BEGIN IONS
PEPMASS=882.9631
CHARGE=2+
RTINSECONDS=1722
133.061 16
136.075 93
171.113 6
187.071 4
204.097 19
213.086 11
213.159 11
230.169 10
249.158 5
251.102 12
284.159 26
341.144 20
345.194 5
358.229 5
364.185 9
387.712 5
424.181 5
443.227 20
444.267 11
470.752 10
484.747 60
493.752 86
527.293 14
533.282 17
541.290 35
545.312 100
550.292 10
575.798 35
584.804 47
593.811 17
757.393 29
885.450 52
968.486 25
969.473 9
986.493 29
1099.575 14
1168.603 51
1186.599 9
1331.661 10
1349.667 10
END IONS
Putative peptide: (tmt)-DVTPDQTLSYLVAN (prob. 99%)
Elemental formula: C75[13C]4H126N17[15N]O27
Theoretical neutral mass: 1763.9144 Da
Precursor error: -1.6 ppm
Bonds covered: 11 of 13
Measured neutral mass: 1763.912 Da
Peptide ends: one end was not made by the enzyme
Order not shown by the fragments: P4-D5, L11-V12
Fragment assignments: 133.06: y1+; 136.08: Y immonium; 171.11: internal VA; 187.07: y2-NH3+; 204.10: y2+; 213.09: internal PD; 213.16: internal LV; 230.17: cleaved tag; 251.10: internal SY; 341.14: internal PDQ; 345.19: b1+; 364.19: internal LSY; 444.27: b2+; 527.29: b3-H2O+; 545.31: b3+; 757.39: b5+; 885.45: b6+; 968.49: b7-H2O+; 969.47: b7-NH3+; 986.49: b7+; 1099.58: b8+; 1168.60: b9-H2O+; 1186.60: b9+; 1331.66: b10-H2O+; 1349.67: b10+

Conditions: The sample was obtained from Qipengyuania flava. Conditions of this sample: strain: 21-3; genome: CP032228; material: cells; genotype: wild type; medium: 2216E marine broth in artificial seawater. Proteolytic enzyme: trypsin. These are HCD spectra acquired on Q Exactive Plus.